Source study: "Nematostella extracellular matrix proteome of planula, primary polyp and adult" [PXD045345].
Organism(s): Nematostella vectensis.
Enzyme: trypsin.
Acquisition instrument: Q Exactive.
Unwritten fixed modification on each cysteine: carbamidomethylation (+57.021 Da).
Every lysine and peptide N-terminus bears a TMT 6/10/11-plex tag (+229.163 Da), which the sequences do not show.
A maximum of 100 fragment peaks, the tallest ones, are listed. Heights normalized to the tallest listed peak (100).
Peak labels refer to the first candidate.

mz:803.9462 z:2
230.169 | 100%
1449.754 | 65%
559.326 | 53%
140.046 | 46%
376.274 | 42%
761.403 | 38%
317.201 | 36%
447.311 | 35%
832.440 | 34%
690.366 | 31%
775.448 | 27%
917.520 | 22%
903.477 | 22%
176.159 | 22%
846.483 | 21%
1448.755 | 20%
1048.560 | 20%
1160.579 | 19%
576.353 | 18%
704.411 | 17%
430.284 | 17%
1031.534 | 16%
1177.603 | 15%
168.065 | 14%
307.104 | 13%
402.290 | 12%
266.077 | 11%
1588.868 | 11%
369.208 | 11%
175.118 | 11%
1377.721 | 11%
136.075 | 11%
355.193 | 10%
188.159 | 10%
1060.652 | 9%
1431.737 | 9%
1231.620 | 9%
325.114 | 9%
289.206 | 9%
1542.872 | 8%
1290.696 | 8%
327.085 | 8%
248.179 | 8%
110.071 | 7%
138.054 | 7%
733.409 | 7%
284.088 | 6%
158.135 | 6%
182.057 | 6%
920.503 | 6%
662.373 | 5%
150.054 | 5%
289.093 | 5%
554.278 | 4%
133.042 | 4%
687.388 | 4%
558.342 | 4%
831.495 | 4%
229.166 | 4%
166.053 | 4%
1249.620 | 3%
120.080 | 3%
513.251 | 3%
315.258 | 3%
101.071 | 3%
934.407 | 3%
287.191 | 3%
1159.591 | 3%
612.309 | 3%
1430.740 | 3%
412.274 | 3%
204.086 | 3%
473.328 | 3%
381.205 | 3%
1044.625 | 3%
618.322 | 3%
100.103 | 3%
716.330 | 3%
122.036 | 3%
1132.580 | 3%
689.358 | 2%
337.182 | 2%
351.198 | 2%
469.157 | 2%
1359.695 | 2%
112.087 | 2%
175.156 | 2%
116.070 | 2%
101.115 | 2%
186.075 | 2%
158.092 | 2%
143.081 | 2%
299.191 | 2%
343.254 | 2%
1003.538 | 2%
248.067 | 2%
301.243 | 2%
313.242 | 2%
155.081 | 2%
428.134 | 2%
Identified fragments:
- 376.27: y1 +K
- 447.31: y2 +A
- 576.35: y3 +E
- 704.41: y4 +Q
- 775.45: y5 +A
- 846.48: y6 +A
- 917.52: y7 +A
- 1048.56: y8 +M
- 1177.60: y9 +E
- 1290.70: y10 +I
- 317.20: b1 +S
- 430.28: b2 +I
- 559.33: b3 +E
- 690.37: b4 +M
- 761.40: b5 +A
- 832.44: b6 +A
- 903.48: b7 +A
- 1031.53: b8 +Q
- 1160.58: b9 +E
- 1231.62: b10 +A
- 558.34: y3-H2O
- 687.39: y4-NH3
- 1159.59: y9-H2O
- 412.27: b2-H2O
- 289.21: a1
- 402.29: a2
- 662.37: a4
- 733.41: a5
- 1003.54: a8
- 1132.58: a9
- 143.08: internal-AA
- 101.07: imm(Q)
- 230.17: tag ion
Possible sequences:
#1 SIEMAAAQEAK (confidence 99%)
Mods: only the fixed ones
Elemental formula: C63[13C]8H121N15[15N]2O22S
Calculated monoisotopic mass: 1605.8802 Da
Explained intensity: 58%
Bond coverage: 10 of 10
Species: Nematostella vectensis
Neutral mass: 1605.878 Da